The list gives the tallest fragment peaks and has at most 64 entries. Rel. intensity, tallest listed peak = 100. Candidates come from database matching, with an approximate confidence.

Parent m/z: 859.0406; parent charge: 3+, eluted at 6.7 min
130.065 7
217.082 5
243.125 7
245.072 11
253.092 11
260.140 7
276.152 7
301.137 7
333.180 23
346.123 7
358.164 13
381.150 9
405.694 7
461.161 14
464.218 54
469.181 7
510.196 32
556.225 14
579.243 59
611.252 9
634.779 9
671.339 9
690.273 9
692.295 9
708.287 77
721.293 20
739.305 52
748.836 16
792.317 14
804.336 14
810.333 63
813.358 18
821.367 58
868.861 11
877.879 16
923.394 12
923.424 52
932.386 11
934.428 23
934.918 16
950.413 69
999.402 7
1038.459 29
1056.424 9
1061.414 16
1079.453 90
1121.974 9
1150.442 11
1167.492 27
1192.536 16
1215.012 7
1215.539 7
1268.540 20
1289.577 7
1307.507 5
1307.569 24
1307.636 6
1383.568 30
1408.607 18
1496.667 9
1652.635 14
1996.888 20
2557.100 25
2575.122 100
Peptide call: DHQETQALDETDLEELEDMGEK, very high
Mods: none
Chemical formula: C104H163N27O47S
Precursor error: +3.3 ppm
Intensity explained: 78%
Bond coverage: 20 of 21
Measured neutral mass: 2574.100 Da
Matched peaks:
130.065 7 ?
217.082 5 int TD
243.125 7 ?
245.072 11 ?
253.092 11 b2
260.140 7 ?
276.152 7 y2
301.137 7 ?
333.180 23 y3
346.123 7 int DET
358.164 13 int LDE
381.150 9 b3
405.694 7 ?
461.161 14 ?
464.218 54 y4
469.181 7 ?
510.196 32 b4
556.225 14 ?
579.243 59 y5
611.252 9 b5
634.779 9 b11 2+
671.339 9 ?
690.273 9 y6-H2O
692.295 9 b12 2+
708.287 77 y6
721.293 20 b6-H2O
739.305 52 b6
748.836 16 b13 2+
792.317 14 b7-H2O
804.336 14 y7-NH3
810.333 63 b7
813.358 18 b14 2+
821.367 58 y7
868.861 11 b15-H2O 2+
877.879 16 b15 2+
923.394 12 ?
923.424 52 b8
932.386 11 y8-H2O
934.428 23 b16 2+
934.918 16 ?
950.413 69 y8
999.402 7 ?
1038.459 29 b9
1056.424 9 ?
1061.414 16 ?
1079.453 90 y9
1121.974 9 b19 2+
1150.442 11 b10-NH3
1167.492 27 b10
1192.536 16 y10
1215.012 7 b21 2+
1215.539 7 ?
1268.540 20 b11
1289.577 7 y11-H2O
1307.507 5 ?
1307.569 24 y11
1307.636 6 ?
1383.568 30 b12
1408.607 18 y12
1496.667 9 b13
1652.635 14 ?
1996.888 20 b17
2557.100 25 ?
2575.122 100 ?

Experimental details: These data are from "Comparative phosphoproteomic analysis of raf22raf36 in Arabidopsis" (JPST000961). The sample under study is from Arabidopsis thaliana. Protein digestion was performed with trypsin. Acquisition was done on TripleTOF 5600.